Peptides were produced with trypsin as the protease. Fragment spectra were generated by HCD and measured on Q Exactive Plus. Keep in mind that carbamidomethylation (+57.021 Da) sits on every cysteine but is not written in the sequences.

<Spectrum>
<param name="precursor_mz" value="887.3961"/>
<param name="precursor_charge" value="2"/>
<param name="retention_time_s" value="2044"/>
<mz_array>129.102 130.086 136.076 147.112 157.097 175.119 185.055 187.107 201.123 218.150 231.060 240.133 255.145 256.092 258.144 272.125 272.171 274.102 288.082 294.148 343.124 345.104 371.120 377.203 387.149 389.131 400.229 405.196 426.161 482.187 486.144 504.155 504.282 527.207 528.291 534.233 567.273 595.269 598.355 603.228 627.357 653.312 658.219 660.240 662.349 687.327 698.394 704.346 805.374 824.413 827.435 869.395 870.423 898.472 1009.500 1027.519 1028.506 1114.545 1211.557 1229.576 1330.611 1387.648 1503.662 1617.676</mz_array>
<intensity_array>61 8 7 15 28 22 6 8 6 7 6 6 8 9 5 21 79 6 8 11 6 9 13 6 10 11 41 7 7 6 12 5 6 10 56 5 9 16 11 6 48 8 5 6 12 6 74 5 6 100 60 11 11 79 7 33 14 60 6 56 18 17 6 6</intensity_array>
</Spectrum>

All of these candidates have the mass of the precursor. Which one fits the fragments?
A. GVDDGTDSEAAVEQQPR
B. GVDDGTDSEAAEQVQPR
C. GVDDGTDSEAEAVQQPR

Choice C (GVDDGTDSEAEAVQQPR).

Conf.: high, 99%
Annotated peaks:
y1 +R 175.12
y2 +P 272.17
y3 +Q 400.23
y4 +Q 528.29
y5 +V 627.36
y6 +A 698.39
y7 +E 827.44
y8 +A 898.47
y9 +E 1027.52
y10 +S 1114.55
y11 +D 1229.58
y12 +T 1330.61
y13 +G 1387.65
y15 +DD 1617.68
b2 +GV 157.10
b3 +D 272.13
b4 +D 387.15
b7 +GTD 660.24
y2-NH3 255.15
y9-H2O 1009.50
y11-H2O 1211.56
b5-H2O 426.16
b6-H2O 527.21
a2 129.10
internal-DD 231.06
internal-DGT-H2O 256.09
internal-DGT 274.10
internal-DDG 288.08
internal-DDGT 389.13